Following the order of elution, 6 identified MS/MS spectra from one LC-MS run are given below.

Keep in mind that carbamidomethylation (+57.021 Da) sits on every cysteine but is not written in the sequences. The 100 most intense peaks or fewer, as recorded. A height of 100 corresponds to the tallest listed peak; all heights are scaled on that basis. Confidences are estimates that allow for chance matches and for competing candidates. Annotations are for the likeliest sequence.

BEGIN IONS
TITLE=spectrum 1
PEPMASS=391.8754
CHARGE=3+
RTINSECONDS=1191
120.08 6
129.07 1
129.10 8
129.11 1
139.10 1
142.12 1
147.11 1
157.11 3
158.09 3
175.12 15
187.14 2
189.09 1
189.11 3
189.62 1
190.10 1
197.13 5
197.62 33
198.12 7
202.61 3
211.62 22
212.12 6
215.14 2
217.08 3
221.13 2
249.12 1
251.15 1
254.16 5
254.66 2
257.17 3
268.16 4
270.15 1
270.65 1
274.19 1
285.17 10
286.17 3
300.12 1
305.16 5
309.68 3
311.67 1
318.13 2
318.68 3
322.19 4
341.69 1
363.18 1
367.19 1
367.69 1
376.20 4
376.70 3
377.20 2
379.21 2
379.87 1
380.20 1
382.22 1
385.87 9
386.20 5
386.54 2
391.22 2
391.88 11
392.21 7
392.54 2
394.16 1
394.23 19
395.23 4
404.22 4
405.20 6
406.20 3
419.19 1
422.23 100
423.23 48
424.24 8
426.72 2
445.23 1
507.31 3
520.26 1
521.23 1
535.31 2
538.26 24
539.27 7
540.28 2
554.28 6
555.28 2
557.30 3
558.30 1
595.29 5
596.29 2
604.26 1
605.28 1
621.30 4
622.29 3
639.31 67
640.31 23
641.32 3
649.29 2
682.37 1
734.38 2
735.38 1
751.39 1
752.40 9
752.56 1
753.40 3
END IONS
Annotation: 175.12 y(1) +R, 322.19 y(2) +F, 538.26 y(4) +DT, 639.31 y(5) +T, 752.40 y(6) +I, 445.23 y(7)^2 +H, 285.17 b(2) +RQ, 422.23 b(3) +H, 211.62 b(3)^2, 535.31 b(4) +I, 318.68 b(5)^2 +T, 751.39 b(6) +D, 376.20 b(6)^2, 426.72 b(7)^2 +T, 157.11 y(1)-18, 158.09 y(1)-17, 305.16 y(2)-17, 520.26 y(4)-18, 521.23 y(4)-17, 621.30 y(5)-18, 622.29 y(5)-17, 734.38 y(6)-18, 404.22 b(3)-18, 405.20 b(3)-17, 202.61 b(3)-18^2, 309.68 b(5)-18^2, 367.19 b(6)-18^2, 129.11 a(1), 257.17 a(2), 394.23 a(3), 507.31 a(4), 385.87 precursor-18^3, 391.88 precursor^3, 187.14 int(IT-28), 189.09 int(TD-28), 197.13 int(IT-18), 215.14 int(IT), 217.08 int(TD), 221.13 int(TF-28), 249.12 int(TF), 251.15 int(HI), 300.12 int(TDT-18), 318.13 int(TDT), 379.21 int(QHI), 120.08 imm F, 212.12 b(3)^2 M+1, 286.17 b(2) M+1, 367.69 b(6)-18^2 M+1, 376.70 b(6)^2 M+1, 386.20 precursor-18^3 M+1, 386.54 precursor-18^3 M+2, 392.21 precursor^3 M+1, 392.54 precursor^3 M+2, 395.23 a(3) M+1, 406.20 b(3)-17 M+1, 423.23 b(3) M+1, 424.24 b(3) M+2, 539.27 y(4) M+1, 640.31 y(5) M+1, 641.32 y(5) M+2, 735.38 y(6)-18 M+1, 753.40 y(6) M+1
Rank 1: RQHITDTFR 99%

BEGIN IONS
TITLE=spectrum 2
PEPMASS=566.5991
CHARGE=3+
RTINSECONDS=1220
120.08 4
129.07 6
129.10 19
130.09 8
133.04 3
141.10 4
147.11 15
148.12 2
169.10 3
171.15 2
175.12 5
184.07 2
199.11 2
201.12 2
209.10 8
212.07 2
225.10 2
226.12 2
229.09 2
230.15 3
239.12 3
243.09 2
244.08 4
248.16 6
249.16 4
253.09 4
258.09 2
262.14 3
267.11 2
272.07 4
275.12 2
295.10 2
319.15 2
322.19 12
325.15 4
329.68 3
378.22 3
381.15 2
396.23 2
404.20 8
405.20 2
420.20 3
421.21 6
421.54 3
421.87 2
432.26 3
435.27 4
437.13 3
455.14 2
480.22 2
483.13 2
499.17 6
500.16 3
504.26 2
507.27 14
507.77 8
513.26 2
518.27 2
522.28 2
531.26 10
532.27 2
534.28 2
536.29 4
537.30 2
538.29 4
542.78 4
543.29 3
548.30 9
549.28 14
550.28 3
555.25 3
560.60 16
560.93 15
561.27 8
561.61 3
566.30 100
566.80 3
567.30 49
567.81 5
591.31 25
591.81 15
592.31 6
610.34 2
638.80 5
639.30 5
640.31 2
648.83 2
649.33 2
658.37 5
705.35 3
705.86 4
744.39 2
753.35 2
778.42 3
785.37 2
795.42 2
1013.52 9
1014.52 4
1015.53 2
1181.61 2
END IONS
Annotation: 147.11 y(1) +K, 404.20 y(3) +PC, 1013.52 y(9), 507.27 y(9)^2, 542.78 y(10)^2 +A, 1181.61 y(11) +P, 591.31 y(11)^2, 705.35 y(13)^2 +NN, 785.37 y(14)^2 +C, 129.10 y(1)-18, 130.09 y(1)-17, 272.07 b(2)-17, 499.17 b(4)-18, 638.80 b(12)-18^2, 560.60 precursor-18^3, 133.04 imm C(cam), 148.12 y(1) M+1, 405.20 y(3) M+1, 507.77 y(9)^2 M+1, 543.29 y(10)^2 M+1, 560.93 precursor-18^3 M+1, 561.27 precursor-18^3 M+2, 561.61 precursor-18^3 M+3, 591.81 y(11)^2 M+1, 592.31 y(11)^2 M+2, 639.30 b(12)-18^2 M+1, 705.86 y(13)^2 M+1, 1014.52 y(9) M+1, 1015.53 y(9) M+2
Rank 1: QCNNPAPLRGGEPCK 99%

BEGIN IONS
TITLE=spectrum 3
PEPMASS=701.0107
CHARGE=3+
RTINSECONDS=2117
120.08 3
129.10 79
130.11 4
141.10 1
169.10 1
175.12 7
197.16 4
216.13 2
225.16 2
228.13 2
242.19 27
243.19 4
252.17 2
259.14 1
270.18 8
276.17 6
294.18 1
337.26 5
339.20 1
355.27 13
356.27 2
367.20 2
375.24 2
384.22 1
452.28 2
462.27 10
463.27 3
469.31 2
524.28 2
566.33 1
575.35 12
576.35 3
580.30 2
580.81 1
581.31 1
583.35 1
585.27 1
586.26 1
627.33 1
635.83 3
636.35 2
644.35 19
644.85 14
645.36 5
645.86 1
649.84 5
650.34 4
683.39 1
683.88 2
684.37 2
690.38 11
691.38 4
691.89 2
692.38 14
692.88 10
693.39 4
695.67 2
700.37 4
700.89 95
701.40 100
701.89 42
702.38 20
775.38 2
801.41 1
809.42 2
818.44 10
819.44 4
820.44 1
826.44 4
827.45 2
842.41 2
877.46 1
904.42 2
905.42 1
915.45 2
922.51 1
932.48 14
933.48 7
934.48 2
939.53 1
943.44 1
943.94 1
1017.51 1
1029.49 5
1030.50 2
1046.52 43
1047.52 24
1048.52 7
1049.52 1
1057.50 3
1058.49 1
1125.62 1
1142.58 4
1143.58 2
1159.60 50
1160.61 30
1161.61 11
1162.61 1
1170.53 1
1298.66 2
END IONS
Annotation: 175.12 y(1) +R, 276.17 y(2) +T, 524.28 y(4) +FT, 775.38 y(6) +NH, 904.42 y(7) +E, 1017.51 y(8) +I, 842.41 y(13)^2, 943.44 y(15)^2 +SD, 216.13 b(2) +SK, 259.14 y(2)-17, 120.08 imm F, 905.42 y(7) M+1, 943.94 y(15)^2 M+1
Rank 1: SKSDKYNFNIENHFTTR 90%

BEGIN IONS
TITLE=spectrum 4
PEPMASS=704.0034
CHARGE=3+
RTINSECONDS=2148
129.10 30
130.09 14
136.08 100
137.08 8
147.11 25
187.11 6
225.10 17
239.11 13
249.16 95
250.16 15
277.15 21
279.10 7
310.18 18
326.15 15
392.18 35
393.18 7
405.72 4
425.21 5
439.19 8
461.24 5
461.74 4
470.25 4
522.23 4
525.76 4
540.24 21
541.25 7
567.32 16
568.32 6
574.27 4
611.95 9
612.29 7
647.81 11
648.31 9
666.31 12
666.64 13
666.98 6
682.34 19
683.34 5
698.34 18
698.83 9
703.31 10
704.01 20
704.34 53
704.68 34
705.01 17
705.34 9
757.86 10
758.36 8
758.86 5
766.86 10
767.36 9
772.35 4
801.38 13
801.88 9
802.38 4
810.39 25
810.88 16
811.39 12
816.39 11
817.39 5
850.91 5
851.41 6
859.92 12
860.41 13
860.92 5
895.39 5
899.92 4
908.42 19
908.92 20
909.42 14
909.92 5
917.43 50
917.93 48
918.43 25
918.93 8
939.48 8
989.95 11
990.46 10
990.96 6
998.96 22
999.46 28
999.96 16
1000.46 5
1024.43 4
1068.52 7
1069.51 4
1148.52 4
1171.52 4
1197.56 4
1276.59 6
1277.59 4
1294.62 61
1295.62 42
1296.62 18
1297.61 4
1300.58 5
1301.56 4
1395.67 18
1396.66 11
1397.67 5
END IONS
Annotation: 147.11 y(1) +K, 310.18 y(2) +Y, 567.32 y(5) +GSL, 682.34 y(6) +D, 405.72 y(7)^2 +K, 939.48 y(8) +E, 470.25 y(8)^2, 1068.52 y(9) +E, 1197.56 y(10) +E, 1294.62 y(11) +P, 647.81 y(11)^2, 1395.67 y(12) +T, 698.34 y(12)^2, 766.86 y(13)^2 +H, 810.39 y(14)^2 +S, 859.92 y(15)^2 +V, 917.43 y(16)^2 +D, 611.95 y(16)^3, 998.96 y(17)^2 +Y, 666.31 y(17)^3, 277.15 b(2) +LY, 392.18 b(3) +D, 816.39 b(7), 1171.52 b(10) +PEE, 1300.58 b(11) +E, 772.35 b(13)^2 +KD, 129.10 y(1)-18, 130.09 y(1)-17, 461.24 y(8)-18^2, 525.76 y(9)-18^2, 757.86 y(13)-18^2, 801.38 y(14)-18^2, 850.91 y(15)-18^2, 851.41 y(15)-17^2, 908.42 y(16)-18^2, 989.95 y(17)-18^2, 249.16 a(2), 704.01 precursor^3, 187.11 int(VS), 225.10 int(SH), 239.11 int(HT), 279.10 int(YD), 326.15 int(SHT), 425.21 int(VSHT), 439.19 int(DVSH), 136.08 imm Y, 137.08 imm Y M+1, 250.16 a(2) M+1, 393.18 b(3) M+1, 461.74 y(8)-18^2 M+1, 568.32 y(5) M+1, 612.29 y(16)^3 M+1, 648.31 y(11)^2 M+1, 666.64 y(17)^3 M+1, 666.98 y(17)^3 M+2, 683.34 y(6) M+1, 758.36 y(13)-18^2 M+1, 758.86 y(13)-18^2 M+2, 767.36 y(13)^2 M+1, 801.88 y(14)-18^2 M+1, 802.38 y(14)-18^2 M+2, 817.39 b(7) M+1, 860.41 y(15)^2 M+1, 860.92 y(15)^2 M+2, 908.92 y(16)-18^2 M+1, 909.42 y(16)-18^2 M+2, 909.92 y(16)-18^2 M+3, 917.93 y(16)^2 M+1, 918.43 y(16)^2 M+2, 918.93 y(16)^2 M+3, 990.46 y(17)-18^2 M+1, 990.96 y(17)-18^2 M+2, 999.46 y(17)^2 M+1, 999.96 y(17)^2 M+2, 1295.62 y(11) M+1, 1296.62 y(11) M+2, 1396.66 y(12) M+1, 1397.67 y(12) M+2
Rank 1: LYDVSHTPEEEKDGSLYK 99%

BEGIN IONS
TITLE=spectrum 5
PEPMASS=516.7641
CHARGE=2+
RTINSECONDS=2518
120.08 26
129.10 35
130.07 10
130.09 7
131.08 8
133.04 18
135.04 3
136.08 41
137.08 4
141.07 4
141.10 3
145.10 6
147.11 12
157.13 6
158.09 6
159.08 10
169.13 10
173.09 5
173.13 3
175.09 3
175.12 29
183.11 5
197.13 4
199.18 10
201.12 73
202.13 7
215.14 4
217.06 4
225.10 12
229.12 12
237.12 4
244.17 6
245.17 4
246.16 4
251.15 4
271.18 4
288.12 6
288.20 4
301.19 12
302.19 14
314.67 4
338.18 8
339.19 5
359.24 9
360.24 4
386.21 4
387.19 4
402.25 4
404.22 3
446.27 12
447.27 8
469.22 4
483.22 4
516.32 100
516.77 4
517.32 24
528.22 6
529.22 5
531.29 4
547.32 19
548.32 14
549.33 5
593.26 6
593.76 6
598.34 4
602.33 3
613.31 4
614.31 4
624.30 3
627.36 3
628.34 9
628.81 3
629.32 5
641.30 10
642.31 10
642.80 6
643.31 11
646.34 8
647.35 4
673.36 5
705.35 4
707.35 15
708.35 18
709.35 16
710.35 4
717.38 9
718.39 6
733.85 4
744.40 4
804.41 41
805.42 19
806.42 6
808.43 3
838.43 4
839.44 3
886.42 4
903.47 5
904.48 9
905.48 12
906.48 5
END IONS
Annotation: 147.11 y(1) +K, 404.22 y(3) +QE, 646.34 y(5) +EL, 717.38 y(6) +A, 804.41 y(7) +S, 229.12 b(2) +DL, 387.19 b(4) +SA, 629.32 b(6) +EL, 886.42 b(8) +QE, 129.10 y(1)-18, 130.09 y(1)-17, 386.21 y(3)-18, 314.67 y(5)-18^2, 201.12 a(2), 288.12 int(SAE), 202.13 a(2) M+1, 647.35 y(5) M+1, 718.39 y(6) M+1, 805.42 y(7) M+1, 806.42 y(7) M+2
Rank 1: DLSAELQEK 99%

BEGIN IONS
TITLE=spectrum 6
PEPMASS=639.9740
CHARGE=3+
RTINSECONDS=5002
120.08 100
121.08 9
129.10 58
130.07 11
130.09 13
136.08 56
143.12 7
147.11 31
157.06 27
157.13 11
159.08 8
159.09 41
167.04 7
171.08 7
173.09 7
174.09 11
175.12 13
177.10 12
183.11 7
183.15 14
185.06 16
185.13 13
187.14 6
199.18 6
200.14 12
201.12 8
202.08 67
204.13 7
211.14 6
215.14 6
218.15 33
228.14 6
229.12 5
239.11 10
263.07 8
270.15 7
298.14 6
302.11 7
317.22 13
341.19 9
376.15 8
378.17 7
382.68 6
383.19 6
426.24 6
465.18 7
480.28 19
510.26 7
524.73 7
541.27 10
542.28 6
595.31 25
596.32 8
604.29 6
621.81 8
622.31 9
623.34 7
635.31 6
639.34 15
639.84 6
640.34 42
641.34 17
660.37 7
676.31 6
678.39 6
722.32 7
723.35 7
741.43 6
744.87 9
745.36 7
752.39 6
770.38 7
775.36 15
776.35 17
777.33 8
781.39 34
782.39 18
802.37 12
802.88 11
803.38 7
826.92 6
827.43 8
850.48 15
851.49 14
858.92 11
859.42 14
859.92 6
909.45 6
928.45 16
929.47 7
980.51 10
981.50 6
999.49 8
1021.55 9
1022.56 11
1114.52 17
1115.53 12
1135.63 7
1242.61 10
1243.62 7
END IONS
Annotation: 147.11 y(1) +K, 218.15 y(2) +A, 317.22 y(3) +V, 480.28 y(4) +Y, 595.31 y(5) +D, 781.39 y(6) +W, 928.45 y(7) +F, 999.49 y(8) +A, 1114.52 y(9) +D, 1242.61 y(10) +K, 621.81 y(10)^2, 744.87 y(12)^2 +M(+15.99)V, 802.37 y(13)^2 +D, 858.92 y(14)^2 +L, 202.08 b(2) +SN, 676.31 b(6), 129.10 y(1)-18, 130.09 y(1)-17, 200.14 y(2)-18, 201.12 y(2)-17, 382.68 y(6)-17^2, 770.38 y(13)-64^2, 826.92 y(14)-64^2, 185.06 b(2)-17, 298.14 b(3)-17, 174.09 a(2), 228.14 int(NL), 229.12 int(LD), 263.07 int(DM(+15.99)), 302.11 int(WD), 376.15 int(LDM(+15.99)), 378.17 int(DYV), 465.18 int(WDY), 120.08 imm F, 136.08 imm Y, 159.09 imm W, 121.08 imm F M+1, 622.31 y(10)^2 M+1, 745.36 y(12)^2 M+1, 782.39 y(6) M+1, 802.88 y(13)^2 M+1, 803.38 y(13)^2 M+2, 827.43 y(14)-64^2 M+1, 859.42 y(14)^2 M+1, 859.92 y(14)^2 M+2, 1115.53 y(9) M+1, 1243.62 y(10) M+1
Rank 1: SNLDM(+15.99)VKDAFWDYVAK 99%

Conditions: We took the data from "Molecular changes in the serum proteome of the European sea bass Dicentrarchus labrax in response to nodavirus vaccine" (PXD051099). The sample derives from Dicentrarchus labrax. The study characterises the serum proteome of European sea bass by shotgun proteomics and compares serum from fish vaccinated against red-spotted grouper nervous necrosis nodavirus (RGNNV) with serum from unvaccinated fish. Sample details: material: blood serum. Protease: trypsin. MS used: Orbitrap Exploris 480.